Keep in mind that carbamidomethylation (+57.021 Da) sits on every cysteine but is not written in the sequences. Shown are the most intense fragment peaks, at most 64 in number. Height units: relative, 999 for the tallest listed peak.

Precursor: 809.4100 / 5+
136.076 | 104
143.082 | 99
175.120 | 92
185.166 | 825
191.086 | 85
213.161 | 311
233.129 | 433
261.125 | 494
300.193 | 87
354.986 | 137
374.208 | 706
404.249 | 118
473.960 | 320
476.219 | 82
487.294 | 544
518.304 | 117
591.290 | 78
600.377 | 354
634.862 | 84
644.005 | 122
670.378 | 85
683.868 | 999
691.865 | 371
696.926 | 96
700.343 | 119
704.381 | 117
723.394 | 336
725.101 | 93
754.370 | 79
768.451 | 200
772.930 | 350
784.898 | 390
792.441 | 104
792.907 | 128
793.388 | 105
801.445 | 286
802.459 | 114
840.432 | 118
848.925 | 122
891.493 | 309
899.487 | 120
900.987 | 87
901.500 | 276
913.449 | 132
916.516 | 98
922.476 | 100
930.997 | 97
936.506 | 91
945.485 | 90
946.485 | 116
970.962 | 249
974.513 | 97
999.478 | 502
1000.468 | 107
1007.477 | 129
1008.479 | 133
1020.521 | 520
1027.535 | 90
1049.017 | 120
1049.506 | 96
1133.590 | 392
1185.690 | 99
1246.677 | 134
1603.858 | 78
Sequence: PYLLISTQIRMEVGPTM(+15.99)VGDEQSDPELMQHLGASKR (confidence 99%)
Modified residues: oxidation on M17; Calculated mass: 4041.9962 Da; Precursor error: +4.3 ppm; Intensity explained: 54%; Taxon: Homo sapiens; Order not shown by the fragments: P1-Y2, S6-Q8, I9-R10, M11-E12, P15-M17, S23-D24, P25-L27, M28-Q29, H30-L31, G32-K35
Identified fragments:
ion	m/z
y12++	683.868
b3	374.208
b4	487.294
y18++	999.478
b2	261.125
a2	233.129
y14++	784.898
b5	600.377
b13++	772.930
b12++	723.394
b16-H2O++	891.493
b14++	801.445
y17++	970.962
y7	768.451
y16++	913.449
y15++	848.925
y19++	1049.017
b8-NH3	899.487
y5	518.304
b14-H2O++	792.441
imm. Y	136.076
b10	1185.690
b8	916.516
y1	175.120
y9	1027.535

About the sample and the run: Sample: Homo sapiens. Cleaved with trypsin. MS2 fragmentation method: HCD.